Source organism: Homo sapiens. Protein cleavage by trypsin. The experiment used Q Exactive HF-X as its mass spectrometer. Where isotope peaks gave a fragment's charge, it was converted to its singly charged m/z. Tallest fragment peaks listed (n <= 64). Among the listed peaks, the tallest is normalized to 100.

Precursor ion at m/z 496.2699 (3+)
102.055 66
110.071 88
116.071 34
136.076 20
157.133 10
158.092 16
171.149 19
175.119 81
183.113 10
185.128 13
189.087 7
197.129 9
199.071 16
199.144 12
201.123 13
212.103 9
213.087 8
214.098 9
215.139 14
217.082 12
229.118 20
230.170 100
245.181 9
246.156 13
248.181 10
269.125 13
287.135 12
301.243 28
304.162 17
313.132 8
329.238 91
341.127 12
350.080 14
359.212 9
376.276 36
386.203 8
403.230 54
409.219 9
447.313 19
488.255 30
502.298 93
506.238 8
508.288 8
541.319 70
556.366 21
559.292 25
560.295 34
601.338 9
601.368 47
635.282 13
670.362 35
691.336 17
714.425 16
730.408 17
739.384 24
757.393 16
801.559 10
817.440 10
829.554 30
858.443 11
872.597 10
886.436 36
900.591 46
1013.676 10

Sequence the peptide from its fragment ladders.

Since the precursor at m/z 496.2699 has charge 3+, its neutral mass is 1485.788 Da.

Here is the y series, read from the C-terminus and starting from water plus a proton (19.018):
y1 175.119: +156.101 = R
y2 304.162: +129.043 = E
y3 403.230: +99.068 = V
y4 502.298: +99.068 = V
y5 601.368: +99.070 = V
y6 730.408: +129.040 = E
y7 817.440: +87.032 = S
Step from the final y ion to the whole peptide (MH+): 669.36 = unidentified residues

b series read N-terminus first; origin at a proton (1.007):
b1 329.238: +328.231 = V with the terminal +229.16
b3 541.319: +212.081 = a gap that fits D + P (order open)
b4 670.362: +129.043 = E
b5 757.393: +87.031 = S
b6 886.436: +129.043 = E

Putting the steps together: (+229.16)-V[gap 212.081]ESEVVVER. This is not a full sequence.

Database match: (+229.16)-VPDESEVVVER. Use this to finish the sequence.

PD weighs 212.080, for the gap of 212.081.
Total: 1485.788 Da calculated, 1485.788 Da from the precursor.

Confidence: confident
Peaks accounted for:
- y1, 175.12
- y2, 304.16
- y3, 403.23
- y4, 502.30
- y5, 601.37
- y6, 730.41
- y7, 817.44
- b1, 329.24
- b3, 541.32
- b4, 670.36
- b5, 757.39
- b6, 886.44
- y1-NH3, 158.09
- y2-NH3, 287.14
- y3-NH3, 386.20
- b5-H2O, 739.38
- a1, 301.24
- a6, 858.44
- int. VV-CO, 171.15
- int. ES-CO, 189.09
- int. ES-H2O, 199.07
- int. VV, 199.14
- int. EV-CO, 201.12
- int. PD, 213.09
- int. ES, 217.08
- int. EV, 229.12
- imm E, 102.06
- tag ion, 230.17